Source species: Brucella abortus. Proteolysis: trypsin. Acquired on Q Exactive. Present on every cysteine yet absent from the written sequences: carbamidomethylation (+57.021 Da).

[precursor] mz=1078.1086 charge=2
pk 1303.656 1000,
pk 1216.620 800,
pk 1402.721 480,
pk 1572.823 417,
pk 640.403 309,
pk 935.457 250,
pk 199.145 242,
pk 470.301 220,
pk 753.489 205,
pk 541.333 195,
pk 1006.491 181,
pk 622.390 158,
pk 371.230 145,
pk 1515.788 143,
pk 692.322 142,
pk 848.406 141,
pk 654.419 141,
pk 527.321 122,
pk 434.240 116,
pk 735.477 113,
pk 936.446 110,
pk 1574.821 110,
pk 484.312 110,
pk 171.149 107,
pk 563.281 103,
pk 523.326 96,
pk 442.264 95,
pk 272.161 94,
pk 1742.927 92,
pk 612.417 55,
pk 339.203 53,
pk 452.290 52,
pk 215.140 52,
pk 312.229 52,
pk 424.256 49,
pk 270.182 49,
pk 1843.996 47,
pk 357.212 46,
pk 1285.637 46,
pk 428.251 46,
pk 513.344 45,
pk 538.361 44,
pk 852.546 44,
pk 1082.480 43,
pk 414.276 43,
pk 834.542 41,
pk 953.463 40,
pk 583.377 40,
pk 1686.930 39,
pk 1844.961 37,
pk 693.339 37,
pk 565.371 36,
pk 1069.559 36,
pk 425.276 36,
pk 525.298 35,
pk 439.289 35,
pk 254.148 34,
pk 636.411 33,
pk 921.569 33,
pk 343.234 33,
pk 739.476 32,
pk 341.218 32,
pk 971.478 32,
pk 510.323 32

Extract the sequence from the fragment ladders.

The precursor at m/z 1078.1086, charge 2+, has a neutral mass of 2154.203 Da.

y ladder as read from the C-terminus, with water plus a proton (19.018) as the base:
y? 434.240: +415.222 = residues not identified by this step
y? 563.281: +129.041 = E
y? 692.322: +129.041 = E
y? 848.406: +156.084 = tentatively R, or G + V, order unknown
y? 935.457: +87.051 = S
y? 1006.491: +71.034 = A
y? 1216.620: +210.129 = tentatively L/I + P, order unknown
y? 1303.656: +87.036 = S
y? 1402.721: +99.065 = V
y? 1515.788: +113.067 = L/I
y? 1572.823: +57.035 = G
y? 1742.927: +170.104 = tentatively A + V, or G + L/I, order unknown
MH+ - last y ion: 412.28 = residues not identified by this step

b ions in order from the N-terminus, measured from a proton (1.007):
b2 199.145: +198.138 = possibly V + V
b3 312.229: +113.084 = L/I
b5 470.301: +158.072 = tentatively A + S, or G + T, order unknown
b6 583.377: +113.076 = L/I
b7 640.403: +57.026 = G
b8 753.489: +113.086 = L/I
b9 852.546: +99.057 = V

Across the two ladders, b 312.229 to the complement of y 1742.927: 101.06 = T
Across the two ladders, b 470.301 to the complement of y 1742.927: 57.01 = G

Together the steps give [gap 198.138]LTGLGLVS[gap 210.129]AS[gap 156.084]EE[gap 415.222], with each open stretch written as its mass. Each L may be isoleucine.

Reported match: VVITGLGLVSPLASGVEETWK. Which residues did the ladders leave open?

198.138 Da is VV, whose residues add up to 198.137.
210.129 Da is PL, whose residues add up to 210.137.
156.084 Da is GV, whose residues add up to 156.090.
415.222 Da is TWK, whose residues add up to 415.222.
Total: 2154.194 Da calculated, 2154.203 Da from the precursor.

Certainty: confident, 99%
Marked peaks:
434.240: y3
563.281: y4
692.322: y5
848.406: y7
935.457: y8
1006.491: y9
1216.620: y11
1303.656: y12
1402.721: y13
1515.788: y14
1572.823: y15
1742.927: y17
1843.996: y18
199.145: b2
312.229: b3
470.301: b5
583.377: b6
640.403: b7
753.489: b8
852.546: b9
1285.637: y12-18
693.339: y13-17^2
452.290: b5-18
565.371: b6-18
622.390: b7-18
735.477: b8-18
834.542: b9-18
921.569: b10-18
171.149: a2
215.140: internal-IT
254.148: internal-ITG-18
270.182: internal-GLV
272.161: internal-ITG
341.218: internal-GLGL
357.212: internal-GLVS
371.230: internal-VITG